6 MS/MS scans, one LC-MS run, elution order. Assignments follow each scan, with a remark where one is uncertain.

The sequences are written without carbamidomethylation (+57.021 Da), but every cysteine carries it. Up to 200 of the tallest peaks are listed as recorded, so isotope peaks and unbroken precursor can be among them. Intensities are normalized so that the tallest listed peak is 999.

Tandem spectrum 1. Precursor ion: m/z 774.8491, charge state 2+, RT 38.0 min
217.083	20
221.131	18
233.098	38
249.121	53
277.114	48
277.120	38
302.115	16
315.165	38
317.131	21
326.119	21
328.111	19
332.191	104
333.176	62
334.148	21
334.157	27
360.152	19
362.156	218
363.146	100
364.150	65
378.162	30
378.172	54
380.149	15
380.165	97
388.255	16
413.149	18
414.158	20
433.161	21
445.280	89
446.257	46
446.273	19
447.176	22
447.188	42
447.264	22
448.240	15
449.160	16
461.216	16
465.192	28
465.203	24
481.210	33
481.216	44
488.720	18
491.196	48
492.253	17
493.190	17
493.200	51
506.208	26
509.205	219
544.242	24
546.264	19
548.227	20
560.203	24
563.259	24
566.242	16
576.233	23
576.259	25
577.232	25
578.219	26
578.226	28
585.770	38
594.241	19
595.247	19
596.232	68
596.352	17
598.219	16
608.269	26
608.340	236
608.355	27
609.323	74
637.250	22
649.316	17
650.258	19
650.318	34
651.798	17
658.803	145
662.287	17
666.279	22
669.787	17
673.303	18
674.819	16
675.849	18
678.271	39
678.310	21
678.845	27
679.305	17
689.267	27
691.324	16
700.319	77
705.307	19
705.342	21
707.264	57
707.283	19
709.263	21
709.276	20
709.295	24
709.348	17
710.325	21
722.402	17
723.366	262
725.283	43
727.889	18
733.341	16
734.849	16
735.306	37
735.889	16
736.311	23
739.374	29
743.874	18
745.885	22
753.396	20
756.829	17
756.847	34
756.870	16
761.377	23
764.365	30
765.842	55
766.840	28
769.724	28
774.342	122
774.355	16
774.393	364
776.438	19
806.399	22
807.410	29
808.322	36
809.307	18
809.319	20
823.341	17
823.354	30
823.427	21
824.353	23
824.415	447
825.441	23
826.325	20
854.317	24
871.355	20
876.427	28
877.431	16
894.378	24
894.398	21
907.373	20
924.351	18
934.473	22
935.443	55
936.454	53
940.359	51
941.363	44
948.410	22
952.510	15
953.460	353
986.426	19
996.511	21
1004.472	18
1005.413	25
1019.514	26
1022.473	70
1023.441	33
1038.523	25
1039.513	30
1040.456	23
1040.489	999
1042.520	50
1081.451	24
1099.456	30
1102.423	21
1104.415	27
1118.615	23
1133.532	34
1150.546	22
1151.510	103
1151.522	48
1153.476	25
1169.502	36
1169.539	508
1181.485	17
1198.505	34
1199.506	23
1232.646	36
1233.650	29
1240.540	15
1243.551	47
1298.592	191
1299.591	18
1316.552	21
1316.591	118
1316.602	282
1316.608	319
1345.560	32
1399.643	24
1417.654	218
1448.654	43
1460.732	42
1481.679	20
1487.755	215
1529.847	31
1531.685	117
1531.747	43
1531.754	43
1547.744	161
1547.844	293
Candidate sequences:
* MTFESQ(+0.98)TN(+0.98)YLNAK | 0.90
* MTFESQ(+0.98)TNYLN(+0.98)AK | 0.10
The fragments leave the site open.
Chemical formula: C67H101N15O25S
Theoretical neutral mass: 1547.6814 Da
Share of listed intensity explained: 49%
Bonds covered: 10 of 12
Peak assignments for the leading candidate: 332.191: y3 +NAK, 445.280: y4 +L, 608.340: y5 +Y, 723.366: y6 +N(+0.98), 824.415: y7 +T, 953.460: y8 +Q(+0.98), 1040.489: y9 +S, 1169.539: y10 +E, 1316.602: y11 +F, 658.803: y11 2+, 1417.654: y12 +T, 233.098: b2 +MT, 380.165: b3 +F, 509.205: b4 +E, 596.232: b5 +S, 725.283: b6 +Q(+0.98), 826.325: b7 +T, 1104.415: b9 +N(+0.98)Y, 315.165: y3-NH3, 806.399: y7-H2O, 935.443: y8-H2O, 1022.473: y9-H2O, 1151.522: y10-H2O, 576.259: y10-H2O 2+, 1298.592: y11-H2O, 1399.643: y12-H2O, 700.319: y12-H2O 2+, 362.156: b3-H2O, 491.196: b4-H2O, 578.226: b5-H2O, 707.264: b6-H2O, 808.322: b7-H2O, 809.307: b7-NH3, 481.210: a4, 765.842: prec-H2O 2+, 217.083: internal ES, 277.120: internal FE, 364.150: internal FES, 493.190: internal FESQ(+0.98), 809.319: b7-H2O M+1, 936.454: y8-H2O M+1, 1299.591: y11-H2O M+1

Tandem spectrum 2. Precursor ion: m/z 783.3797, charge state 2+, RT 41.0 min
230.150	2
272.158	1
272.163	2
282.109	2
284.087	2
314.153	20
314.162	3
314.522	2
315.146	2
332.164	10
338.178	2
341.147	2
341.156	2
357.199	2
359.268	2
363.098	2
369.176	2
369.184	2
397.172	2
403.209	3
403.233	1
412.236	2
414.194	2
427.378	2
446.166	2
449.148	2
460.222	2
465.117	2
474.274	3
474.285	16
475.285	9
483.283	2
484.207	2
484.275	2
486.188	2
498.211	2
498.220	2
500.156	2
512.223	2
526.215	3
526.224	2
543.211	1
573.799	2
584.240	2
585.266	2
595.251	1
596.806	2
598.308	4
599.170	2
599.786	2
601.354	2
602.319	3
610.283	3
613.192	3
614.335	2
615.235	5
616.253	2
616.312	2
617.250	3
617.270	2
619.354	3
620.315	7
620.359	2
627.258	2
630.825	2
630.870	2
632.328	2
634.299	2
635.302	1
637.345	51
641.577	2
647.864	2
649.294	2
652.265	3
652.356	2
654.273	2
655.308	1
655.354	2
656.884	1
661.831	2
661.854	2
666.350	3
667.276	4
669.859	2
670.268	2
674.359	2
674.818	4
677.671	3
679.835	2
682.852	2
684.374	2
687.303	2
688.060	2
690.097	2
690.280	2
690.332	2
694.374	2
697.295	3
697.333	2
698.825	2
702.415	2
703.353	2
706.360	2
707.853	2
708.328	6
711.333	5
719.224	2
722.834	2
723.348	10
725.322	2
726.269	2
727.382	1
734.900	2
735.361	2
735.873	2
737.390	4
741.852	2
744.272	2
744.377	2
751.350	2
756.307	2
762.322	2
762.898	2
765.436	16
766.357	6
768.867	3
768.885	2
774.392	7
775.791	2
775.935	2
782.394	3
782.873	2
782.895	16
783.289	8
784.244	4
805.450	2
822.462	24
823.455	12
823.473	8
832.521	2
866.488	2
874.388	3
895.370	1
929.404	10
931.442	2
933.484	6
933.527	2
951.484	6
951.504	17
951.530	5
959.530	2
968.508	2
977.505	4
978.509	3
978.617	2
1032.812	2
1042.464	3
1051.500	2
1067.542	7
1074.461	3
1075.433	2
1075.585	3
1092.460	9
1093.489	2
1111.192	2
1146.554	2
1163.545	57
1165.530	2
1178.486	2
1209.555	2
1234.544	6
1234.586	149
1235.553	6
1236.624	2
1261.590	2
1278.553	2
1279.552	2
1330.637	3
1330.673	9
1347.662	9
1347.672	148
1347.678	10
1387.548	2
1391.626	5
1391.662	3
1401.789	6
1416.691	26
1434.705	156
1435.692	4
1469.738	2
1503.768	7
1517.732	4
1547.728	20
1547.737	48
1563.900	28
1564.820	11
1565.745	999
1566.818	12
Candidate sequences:
* MSLAD(-18.01)DEGKYWLR | 0.45
* MSLADD(-18.01)EGKYWLR | 0.45
The fragments leave the site open.
Peak assignments for the leading candidate: 474.285: y3 +WLR, 637.345: y4 +Y, 765.436: y5 +K, 822.462: y6 +G, 951.504: y7 +E, 1163.545: y9 +D(-18.01)D, 1234.586: y10 +A, 1347.672: y11 +L, 1434.705: y12 +S, 332.164: b3 +MSL, 929.404: b9, 1092.460: b10 +Y, 1278.553: b11 +W, 1391.626: b12 +L, 620.315: y4-NH3, 1330.637: y11-NH3, 1416.691: y12-H2O, 314.153: b3-H2O, 726.269: b7-H2O, 1074.461: b10-H2O, 1075.433: b10-NH3, 1565.745: prec, 272.158: internal SLA, 284.087: internal AD(-18.01)D, 369.176: internal SLAD(-18.01), 397.172: internal LAD(-18.01)D, 475.285: y3 M+1, 823.473: y6 M+1, 1279.552: b11 M+1

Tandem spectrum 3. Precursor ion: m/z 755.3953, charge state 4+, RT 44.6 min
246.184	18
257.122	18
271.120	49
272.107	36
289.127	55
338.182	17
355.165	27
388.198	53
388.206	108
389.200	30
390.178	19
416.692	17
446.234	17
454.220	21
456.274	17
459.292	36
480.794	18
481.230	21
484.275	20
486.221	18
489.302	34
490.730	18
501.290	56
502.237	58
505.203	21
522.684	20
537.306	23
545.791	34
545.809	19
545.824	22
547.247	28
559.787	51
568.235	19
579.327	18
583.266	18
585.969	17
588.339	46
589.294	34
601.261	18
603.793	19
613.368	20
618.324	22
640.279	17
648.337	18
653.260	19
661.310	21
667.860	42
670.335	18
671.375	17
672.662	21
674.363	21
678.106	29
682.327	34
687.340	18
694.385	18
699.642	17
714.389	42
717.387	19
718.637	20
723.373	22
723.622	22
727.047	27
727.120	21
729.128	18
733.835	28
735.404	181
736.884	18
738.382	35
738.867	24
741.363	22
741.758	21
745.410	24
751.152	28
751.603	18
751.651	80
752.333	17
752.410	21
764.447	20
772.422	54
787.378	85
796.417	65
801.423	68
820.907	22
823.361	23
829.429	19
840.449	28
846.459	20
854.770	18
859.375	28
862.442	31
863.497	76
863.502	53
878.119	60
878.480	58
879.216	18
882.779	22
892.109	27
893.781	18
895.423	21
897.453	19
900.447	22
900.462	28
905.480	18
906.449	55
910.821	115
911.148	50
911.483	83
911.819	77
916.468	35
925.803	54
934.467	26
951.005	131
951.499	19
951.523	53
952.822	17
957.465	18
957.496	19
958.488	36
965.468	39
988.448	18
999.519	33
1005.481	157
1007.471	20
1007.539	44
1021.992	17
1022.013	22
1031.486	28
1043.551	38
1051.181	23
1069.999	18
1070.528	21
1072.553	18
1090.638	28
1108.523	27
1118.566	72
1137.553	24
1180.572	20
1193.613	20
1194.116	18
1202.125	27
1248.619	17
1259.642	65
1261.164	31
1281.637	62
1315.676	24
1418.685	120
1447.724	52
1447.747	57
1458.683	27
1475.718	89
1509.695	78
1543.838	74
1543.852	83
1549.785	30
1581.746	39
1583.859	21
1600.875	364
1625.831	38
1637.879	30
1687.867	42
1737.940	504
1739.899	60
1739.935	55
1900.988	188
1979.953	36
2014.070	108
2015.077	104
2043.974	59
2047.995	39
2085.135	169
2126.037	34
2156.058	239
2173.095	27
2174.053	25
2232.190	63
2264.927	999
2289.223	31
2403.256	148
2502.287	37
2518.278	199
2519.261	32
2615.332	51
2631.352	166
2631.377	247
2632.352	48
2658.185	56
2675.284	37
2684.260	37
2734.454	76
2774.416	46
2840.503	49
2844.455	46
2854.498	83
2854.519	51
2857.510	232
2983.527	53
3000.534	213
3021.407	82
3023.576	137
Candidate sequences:
* CKVIDNGFAIYHGPINQ(+0.98)NLKFENVVK | 0.65
* CKVIDNGFAIYHGPIN(+0.98)QNLKFENVVK | 0.20
* CKVIDNGFAIYHGPINQN(+0.98)LKFENVVK | 0.10
The fragments leave the site open.
Peak assignments for the leading candidate: 246.184: y2 +VK, 459.292: y4 +NV, 588.339: y5 +E, 735.404: y6 +F, 863.497: y7 +K, 1090.638: y9 +NL, 545.824: y9 2+, 1543.852: y13, 772.422: y13 2+, 1600.875: y14 +G, 1737.940: y15 +H, 1900.988: y16 +Y, 951.005: y16 2+, 2014.070: y17 +I, 1007.539: y17 2+, 2085.135: y18 +A, 2232.190: y19 +F, 2289.223: y20 +G, 2403.256: y21 +N, 1202.125: y21 2+, 2518.278: y22 +D, 1259.642: y22 2+, 2631.352: y23 +I, 910.821: y24 3+ +V, 388.198: b3 +CKV, 501.290: b4 +I, 787.378: b7 +DNG, 1005.481: b9 +FA, 1118.566: b10 +I, 559.787: b10 2+, 1281.637: b11 +Y, 1418.685: b12 +H, 1475.718: b13 +G, 900.462: b16 2+ +PIN, 1021.992: b18 2+ +Q(+0.98)N, 2156.058: b19 +L, 892.109: b23 3+, 717.387: y6-H2O, 846.459: y7-NH3, 537.306: y9-NH3 2+, 1583.859: y14-NH3, 1193.613: y21-NH3 2+, 2840.503: y25-H2O, 271.120: b2-H2O, 272.107: b2-NH3, 988.448: b9-NH3, 1458.683: b13-NH3, 1447.724: a13, 751.152: prec-NH3 4+, 390.178: internal NGFA, 389.200: b3 M+1, 911.148: y24 3+ M+1, 911.483: y24 3+ M+2, 911.819: y24 3+ M+3, 951.499: y16 2+ M+1, 1194.116: y21-NH3 2+ M+1, 2015.077: y17 M+1, 2519.261: y22 M+1, 2632.352: y23 M+1

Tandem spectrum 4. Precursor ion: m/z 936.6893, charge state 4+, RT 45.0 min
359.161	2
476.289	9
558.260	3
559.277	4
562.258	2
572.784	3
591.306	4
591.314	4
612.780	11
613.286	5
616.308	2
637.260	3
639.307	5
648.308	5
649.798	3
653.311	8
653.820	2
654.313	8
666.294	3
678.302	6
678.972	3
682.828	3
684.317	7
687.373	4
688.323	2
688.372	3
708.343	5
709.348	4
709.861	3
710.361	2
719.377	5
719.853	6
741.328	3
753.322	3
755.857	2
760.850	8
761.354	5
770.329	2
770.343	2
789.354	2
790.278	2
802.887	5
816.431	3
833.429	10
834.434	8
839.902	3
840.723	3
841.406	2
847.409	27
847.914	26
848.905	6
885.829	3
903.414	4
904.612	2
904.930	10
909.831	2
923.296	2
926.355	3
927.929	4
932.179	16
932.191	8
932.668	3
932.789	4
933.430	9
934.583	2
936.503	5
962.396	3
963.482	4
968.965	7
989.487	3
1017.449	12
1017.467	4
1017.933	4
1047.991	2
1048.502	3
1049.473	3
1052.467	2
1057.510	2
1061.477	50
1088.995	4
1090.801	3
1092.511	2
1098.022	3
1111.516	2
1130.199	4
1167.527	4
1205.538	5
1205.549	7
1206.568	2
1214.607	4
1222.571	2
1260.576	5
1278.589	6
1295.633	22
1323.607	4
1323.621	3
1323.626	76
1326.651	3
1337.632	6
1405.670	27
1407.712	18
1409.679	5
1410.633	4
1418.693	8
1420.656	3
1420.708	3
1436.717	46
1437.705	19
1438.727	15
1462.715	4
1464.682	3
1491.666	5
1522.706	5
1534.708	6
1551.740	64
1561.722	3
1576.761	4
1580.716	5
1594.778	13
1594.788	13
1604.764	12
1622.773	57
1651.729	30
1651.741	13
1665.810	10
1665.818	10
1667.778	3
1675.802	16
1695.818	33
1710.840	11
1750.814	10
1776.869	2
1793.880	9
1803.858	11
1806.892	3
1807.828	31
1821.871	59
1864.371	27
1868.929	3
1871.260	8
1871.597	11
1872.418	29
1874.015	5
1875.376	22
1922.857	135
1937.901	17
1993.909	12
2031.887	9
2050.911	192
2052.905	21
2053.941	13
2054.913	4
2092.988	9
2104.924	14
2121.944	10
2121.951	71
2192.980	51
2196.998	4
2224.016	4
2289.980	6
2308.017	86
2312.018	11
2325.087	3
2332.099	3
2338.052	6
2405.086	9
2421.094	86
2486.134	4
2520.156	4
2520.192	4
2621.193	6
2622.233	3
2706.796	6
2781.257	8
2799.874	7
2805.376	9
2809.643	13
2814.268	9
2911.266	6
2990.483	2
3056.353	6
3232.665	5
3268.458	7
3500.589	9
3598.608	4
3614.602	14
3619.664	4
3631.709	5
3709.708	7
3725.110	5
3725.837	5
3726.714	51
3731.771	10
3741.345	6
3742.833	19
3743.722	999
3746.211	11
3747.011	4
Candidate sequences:
* KDDLSKFECTVIDAAQN(+0.98)GVMDSSSRPNADDSTLR | 0.85
* other | 0.15
Chemical formula: C152H247N45O61S2
Theoretical neutral mass: 3742.7050 Da
Share of listed intensity explained: 72%
Bonds covered: 22 of 33
Peak assignments: 476.289: y4, 591.314: y5 +D, 572.784: y10 2+, 616.308: y11 2+ +S, 1405.670: y13 +SS, 760.850: y14 2+ +D, 1651.729: y15 +M, 1750.814: y16 +V, 1807.828: y17 +G, 1922.857: y18 +N(+0.98), 2050.911: y19 +Q, 684.317: y19 3+, 2121.944: y20 +A, 1061.477: y20 2+, 2192.980: y21 +A, 2308.017: y22 +D, 2421.094: y23 +I, 2520.156: y24 +V, 1260.576: y24 2+, 840.723: y24 3+, 2621.193: y25 +T, 2781.257: y26 +C, 3500.589: y32, 1167.527: y32 3+, 359.161: b3 +KDD, 559.277: b5 +LS, 687.373: b6 +K, 963.482: b8 +FE, 562.258: b9 2+ +C, 612.780: b10 2+ +T, 1323.626: b11 +V, 1436.717: b12 +I, 1551.740: b13 +D, 1622.773: b14 +A, 847.409: b15 2+ +A, 1821.871: b16 +Q, 968.965: b17 2+ +N(+0.98), 1993.909: b18 +G, 2092.988: b19 +V, 2224.016: b20 +M, 3268.458: b30, 688.323: y6-H2O, 1017.449: y19-NH3 2+, 2104.924: y20-NH3, 1052.467: y20-H2O 2+, 2289.980: y22-H2O, 3598.608: y33-NH3, 816.431: b7-H2O, 653.311: b11-H2O 2+, 1418.693: b12-H2O, 709.861: b12-H2O 2+, 1534.708: b13-NH3, 1604.764: b14-H2O, 802.887: b14-H2O 2+, 1675.802: b15-H2O, 1803.858: b16-H2O, 1295.633: a11, 1594.778: a14, 1793.880: a16, 932.179: prec-H2O 4+, 3743.722: prec, 613.286: b10 2+ M+1, 688.372: b6 M+1, 710.361: b12-H2O 2+ M+1, 761.354: y14 2+ M+1, 847.914: b15 2+ M+1

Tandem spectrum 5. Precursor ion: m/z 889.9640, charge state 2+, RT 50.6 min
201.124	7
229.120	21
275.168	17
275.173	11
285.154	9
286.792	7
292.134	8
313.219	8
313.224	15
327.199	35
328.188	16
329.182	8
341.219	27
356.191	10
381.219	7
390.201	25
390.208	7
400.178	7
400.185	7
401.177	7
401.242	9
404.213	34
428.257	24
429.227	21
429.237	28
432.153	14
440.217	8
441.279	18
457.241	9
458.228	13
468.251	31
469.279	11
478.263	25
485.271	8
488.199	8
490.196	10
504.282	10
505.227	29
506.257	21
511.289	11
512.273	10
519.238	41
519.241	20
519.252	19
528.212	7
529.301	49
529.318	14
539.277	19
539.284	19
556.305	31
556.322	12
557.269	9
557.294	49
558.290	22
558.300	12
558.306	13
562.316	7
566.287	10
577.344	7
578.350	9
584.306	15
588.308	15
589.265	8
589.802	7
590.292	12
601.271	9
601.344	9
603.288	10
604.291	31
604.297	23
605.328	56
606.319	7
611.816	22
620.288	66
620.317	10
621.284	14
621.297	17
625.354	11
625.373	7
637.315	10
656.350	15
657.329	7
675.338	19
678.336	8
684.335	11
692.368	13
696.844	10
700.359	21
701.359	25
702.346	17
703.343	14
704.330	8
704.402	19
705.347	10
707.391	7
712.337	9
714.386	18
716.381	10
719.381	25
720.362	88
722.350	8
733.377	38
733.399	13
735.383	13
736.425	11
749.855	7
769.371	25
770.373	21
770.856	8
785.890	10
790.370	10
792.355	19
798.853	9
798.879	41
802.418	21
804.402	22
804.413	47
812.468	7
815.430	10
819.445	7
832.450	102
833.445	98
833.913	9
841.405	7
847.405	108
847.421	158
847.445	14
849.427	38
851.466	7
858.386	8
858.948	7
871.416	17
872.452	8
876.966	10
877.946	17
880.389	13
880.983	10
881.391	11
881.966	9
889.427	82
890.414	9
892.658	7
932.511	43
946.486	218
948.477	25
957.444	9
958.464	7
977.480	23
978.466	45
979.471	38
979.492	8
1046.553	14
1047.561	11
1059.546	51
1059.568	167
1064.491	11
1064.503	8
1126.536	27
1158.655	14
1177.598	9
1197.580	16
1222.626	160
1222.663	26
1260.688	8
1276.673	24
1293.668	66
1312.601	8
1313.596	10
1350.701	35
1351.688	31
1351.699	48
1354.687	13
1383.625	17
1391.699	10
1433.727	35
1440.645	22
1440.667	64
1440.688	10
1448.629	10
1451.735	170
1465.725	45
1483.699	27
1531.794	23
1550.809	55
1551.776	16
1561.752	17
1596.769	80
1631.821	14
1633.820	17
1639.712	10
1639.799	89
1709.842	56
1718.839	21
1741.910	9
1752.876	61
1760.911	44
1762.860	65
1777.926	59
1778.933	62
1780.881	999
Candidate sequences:
* N(+0.98)LVTGAYLVNITDEAGK | 0.99
Chemical formula: C78H127N19O28
Theoretical neutral mass: 1777.9098 Da
Share of listed intensity explained: 31%
Bonds covered: 14 of 16
Peak assignments: 275.168: y3 +AGK, 404.213: y4 +E, 519.241: y5 +D, 620.288: y6 +T, 733.377: y7 +I, 847.421: y8 +N, 946.486: y9 +V, 1059.568: y10 +L, 1222.626: y11 +Y, 611.816: y11 2+, 1293.668: y12 +A, 1350.701: y13 +G, 1451.735: y14 +T, 1550.809: y15 +V, 832.450: y16 2+ +L, 229.120: b2 +N(+0.98)L, 328.188: b3 +V, 429.237: b4 +T, 557.294: b6 +GA, 720.362: b7 +Y, 932.511: b9 +LV, 1046.553: b10 +N, 1260.688: b12 +IT, 1433.727: y14-H2O, 468.251: b5-H2O, 539.284: b6-H2O, 702.346: b7-H2O, 815.430: b8-H2O, 201.124: a2, 401.242: a4, 529.301: a6, 329.182: internal NIT, 558.300: b6 M+1, 703.343: b7-H2O M+1, 1047.561: b10 M+1, 1351.699: y13 M+1

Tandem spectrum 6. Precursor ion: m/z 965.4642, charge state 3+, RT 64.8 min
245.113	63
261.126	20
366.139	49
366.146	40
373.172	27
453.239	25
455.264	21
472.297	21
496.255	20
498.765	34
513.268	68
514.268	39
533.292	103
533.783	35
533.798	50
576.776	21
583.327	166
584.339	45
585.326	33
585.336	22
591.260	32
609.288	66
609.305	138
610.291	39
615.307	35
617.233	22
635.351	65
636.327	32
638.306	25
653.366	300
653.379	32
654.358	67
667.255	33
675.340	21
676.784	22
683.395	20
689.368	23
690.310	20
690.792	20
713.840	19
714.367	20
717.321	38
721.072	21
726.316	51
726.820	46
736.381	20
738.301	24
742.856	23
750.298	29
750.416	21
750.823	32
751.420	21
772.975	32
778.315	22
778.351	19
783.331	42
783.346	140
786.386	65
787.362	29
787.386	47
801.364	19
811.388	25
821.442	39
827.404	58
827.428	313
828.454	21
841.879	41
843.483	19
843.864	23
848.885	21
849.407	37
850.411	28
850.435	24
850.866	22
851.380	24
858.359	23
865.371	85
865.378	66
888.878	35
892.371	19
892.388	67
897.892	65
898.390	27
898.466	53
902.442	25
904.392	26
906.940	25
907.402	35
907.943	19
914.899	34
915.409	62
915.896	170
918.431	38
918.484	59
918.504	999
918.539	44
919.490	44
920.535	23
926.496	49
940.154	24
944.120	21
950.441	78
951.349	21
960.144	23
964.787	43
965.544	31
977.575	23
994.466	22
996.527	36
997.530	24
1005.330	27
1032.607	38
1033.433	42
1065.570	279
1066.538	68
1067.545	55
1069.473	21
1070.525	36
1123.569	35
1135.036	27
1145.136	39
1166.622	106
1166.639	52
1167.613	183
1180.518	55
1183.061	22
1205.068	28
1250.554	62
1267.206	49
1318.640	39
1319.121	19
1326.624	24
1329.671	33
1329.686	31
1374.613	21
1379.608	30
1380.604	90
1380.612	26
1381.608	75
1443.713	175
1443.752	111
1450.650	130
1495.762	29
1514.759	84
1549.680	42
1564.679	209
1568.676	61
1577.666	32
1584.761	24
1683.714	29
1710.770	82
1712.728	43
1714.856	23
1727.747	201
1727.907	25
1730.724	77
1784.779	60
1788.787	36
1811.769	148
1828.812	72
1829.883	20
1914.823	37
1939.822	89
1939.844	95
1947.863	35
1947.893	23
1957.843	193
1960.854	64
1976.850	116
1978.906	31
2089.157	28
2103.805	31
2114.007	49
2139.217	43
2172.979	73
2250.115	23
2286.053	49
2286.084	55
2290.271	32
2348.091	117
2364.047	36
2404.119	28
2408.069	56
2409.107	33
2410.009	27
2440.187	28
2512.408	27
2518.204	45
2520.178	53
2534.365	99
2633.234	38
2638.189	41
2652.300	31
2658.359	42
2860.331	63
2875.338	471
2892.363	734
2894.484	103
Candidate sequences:
* KNNGVCIMDFAEANYTFPVINSNFK as its M+1 isotope | 0.45
* KNN(+0.98)GVCIMDFAEANYTFPVINSNFK | 0.10
* other | 0.45
The 1 Da shift has two readings: isotope or deamidation.
Peak assignments for the leading candidate: 609.305: y5, 821.442: y7 +VI, 918.504: y8 +P, 1065.570: y9 +F, 533.292: y9 2+, 1166.622: y10 +T, 1329.671: y11 +Y, 1443.713: y12 +N, 1514.759: y13 +A, 1714.856: y15 +AE, 513.268: b5, 786.386: b7 +CI, 1250.554: b11, 1379.608: b12 +E, 690.310: b12 2+, 1450.650: b13 +A, 1564.679: b14 +N, 1727.747: b15 +Y, 1828.812: b16 +T, 914.899: b16 2+, 713.840: y12-NH3 2+, 849.407: y15-NH3 2+, 2364.047: y20-NH3, 2520.178: y22-NH3, 2633.234: y23-H2O, 1374.613: y24-NH3 2+, 496.255: b5-NH3, 717.321: b13-NH3 2+, 1811.769: b16-NH3, 1957.843: b17-H2O, 514.268: b5 M+1, 533.798: y9 2+ M+1, 787.386: b7 M+1, 915.409: b16 2+ M+1, 1380.604: b12 M+1, 1380.612: b12 M+1, 1381.608: b12 M+2

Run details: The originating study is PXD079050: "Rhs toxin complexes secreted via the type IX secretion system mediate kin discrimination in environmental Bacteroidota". Biological source: Chryseobacterium nematophagum. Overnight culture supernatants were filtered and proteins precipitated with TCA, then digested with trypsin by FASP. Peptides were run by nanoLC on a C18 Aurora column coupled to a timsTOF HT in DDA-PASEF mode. Protease used: trypsin. MS instrument: timsTOF HT.